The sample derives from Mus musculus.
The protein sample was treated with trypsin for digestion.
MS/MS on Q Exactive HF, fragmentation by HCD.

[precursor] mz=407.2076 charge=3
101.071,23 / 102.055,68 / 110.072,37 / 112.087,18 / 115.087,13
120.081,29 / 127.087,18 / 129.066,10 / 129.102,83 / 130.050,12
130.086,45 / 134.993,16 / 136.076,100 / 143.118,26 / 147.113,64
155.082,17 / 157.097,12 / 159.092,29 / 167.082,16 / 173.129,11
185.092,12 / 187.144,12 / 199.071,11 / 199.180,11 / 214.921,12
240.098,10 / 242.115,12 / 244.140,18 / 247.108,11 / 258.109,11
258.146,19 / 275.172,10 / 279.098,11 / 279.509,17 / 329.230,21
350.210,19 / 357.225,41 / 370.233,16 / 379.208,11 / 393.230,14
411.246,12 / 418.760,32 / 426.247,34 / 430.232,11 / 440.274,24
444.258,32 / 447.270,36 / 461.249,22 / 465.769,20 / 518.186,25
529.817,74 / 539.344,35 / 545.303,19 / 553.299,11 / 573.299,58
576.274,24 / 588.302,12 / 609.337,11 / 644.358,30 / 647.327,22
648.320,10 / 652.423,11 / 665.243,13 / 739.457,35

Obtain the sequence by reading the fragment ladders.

Precursor (3+) at m/z 407.2076: neutral mass 1218.601 Da.

y ions, from the C-terminus, starting at water plus a proton (19.018):
y1 147.113: +128.095 = K
y2 275.172: +128.059 = Q
y3 461.249: +186.077 = W
y4 576.274: +115.025 = D
From the last y ion to the whole peptide (MH+): 643.33 = a gap of unknown composition

b ladder as read from the N-terminus, with a proton (1.007) as the base:
b2 244.140: +243.133 = a mass that would fit D + K, or R + S
b3 357.225: +113.085 = L/I
b4 444.258: +87.033 = S
b5 573.299: +129.041 = E

The complement of y 576.274 lies 71.04 from b 573.299: A

These steps get as far as [gap 243.133]LSEADWQK, leaving the gaps open. L stands for leucine or isoleucine, which have the same mass.

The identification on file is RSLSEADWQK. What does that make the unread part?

243.133 Da is RS, whose residues add up to 243.133.
The whole peptide comes to 1218.599 Da, against 1218.601 measured.

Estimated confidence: 99%
Explained peaks:
101.071: Q immonium
102.055: E immonium
112.087: R-NH3 immonium
129.102: y1-H2O
130.086: y1-NH3
147.113: y1
159.092: W immonium
244.140: b2
258.146: y2-NH3
275.172: y2
329.230: a3
357.225: b3
426.247: b4-H2O
444.258: b4
461.249: y3
545.303: a5
573.299: b5
576.274: y4